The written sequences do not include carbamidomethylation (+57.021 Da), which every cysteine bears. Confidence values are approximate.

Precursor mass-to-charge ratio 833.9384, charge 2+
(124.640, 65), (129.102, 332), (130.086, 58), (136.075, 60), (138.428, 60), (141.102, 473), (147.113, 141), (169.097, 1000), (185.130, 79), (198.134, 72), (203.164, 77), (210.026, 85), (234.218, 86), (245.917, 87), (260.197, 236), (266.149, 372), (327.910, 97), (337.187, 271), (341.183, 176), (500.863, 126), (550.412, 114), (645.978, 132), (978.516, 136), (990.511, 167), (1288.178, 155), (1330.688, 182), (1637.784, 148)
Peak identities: 147.11 = y1; 260.20 = y2; 990.51 = y10; 1330.69 = y14; 169.10 = b2; 266.15 = b3; 337.19 = b4; 129.10 = y1-H2O; 130.09 = y1-NH3; 141.10 = a2; 341.18 = int APTA
Top hit: PAPAPTAAGSSAEVAELK, 90%
Mods: none
Monoisotopic mass: 1665.8574 Da
Mass error: +2.9 ppm
Backbone bonds with an ion: 6 of 17
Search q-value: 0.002
Observed mass: 1665.862 Da

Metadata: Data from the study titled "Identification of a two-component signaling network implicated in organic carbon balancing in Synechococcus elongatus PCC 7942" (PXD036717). Sample species: Synechococcus elongatus PCC 7942 = FACHB-805. The sample: strain: PCC 7942; material: cells; genotype: sucrose export strain (CscB-SPS); extract: streptavidin-enriched biotinylated proteins; comparison: RpaA-APEX2 bait versus parent strain without fusion. Peptides were produced with trypsin as the protease. Recorded on Q Exactive. Multiply charged fragments may be listed at their singly charged m/z, since the data were charge-deconvoluted.